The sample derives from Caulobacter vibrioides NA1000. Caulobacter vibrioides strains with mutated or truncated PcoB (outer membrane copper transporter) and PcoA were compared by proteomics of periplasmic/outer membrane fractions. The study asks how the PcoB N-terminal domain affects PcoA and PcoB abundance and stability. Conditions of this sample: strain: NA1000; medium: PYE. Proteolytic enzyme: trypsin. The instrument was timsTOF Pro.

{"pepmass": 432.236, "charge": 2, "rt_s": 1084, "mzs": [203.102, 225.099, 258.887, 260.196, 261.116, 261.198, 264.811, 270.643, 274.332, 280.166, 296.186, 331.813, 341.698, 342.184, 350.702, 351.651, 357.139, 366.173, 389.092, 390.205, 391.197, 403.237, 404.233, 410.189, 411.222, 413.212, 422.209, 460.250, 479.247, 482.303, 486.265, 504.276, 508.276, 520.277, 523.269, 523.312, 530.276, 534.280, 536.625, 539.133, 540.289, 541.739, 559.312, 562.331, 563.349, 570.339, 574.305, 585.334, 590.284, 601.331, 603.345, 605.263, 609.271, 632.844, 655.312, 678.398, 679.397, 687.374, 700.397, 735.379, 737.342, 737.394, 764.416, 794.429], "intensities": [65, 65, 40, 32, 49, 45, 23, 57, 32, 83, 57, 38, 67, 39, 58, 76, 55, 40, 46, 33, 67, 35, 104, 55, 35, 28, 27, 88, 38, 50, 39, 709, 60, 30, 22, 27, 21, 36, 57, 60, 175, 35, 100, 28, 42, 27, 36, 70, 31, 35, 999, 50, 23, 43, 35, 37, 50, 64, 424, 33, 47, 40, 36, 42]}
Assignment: YPVTEVR, 0.99
Modifications: none | Monoisotopic mass: 862.4549 Da | Explained intensity: 48% | Cleavages seen: 4 of 6 | Protein: Uncharacterized protein (CCNA_00687, A0A0H3C5C6) | Species: Caulobacter vibrioides | Neutral mass: 862.457 Da
Fragment annotation: 504.28 y4+, 603.35 y5+, 700.40 y6+, 350.70 y6++, 590.28 b5+, 486.27 y4-H2O+, 585.33 y5-H2O+, 341.70 y6-H2O++, 342.18 b3-H2O+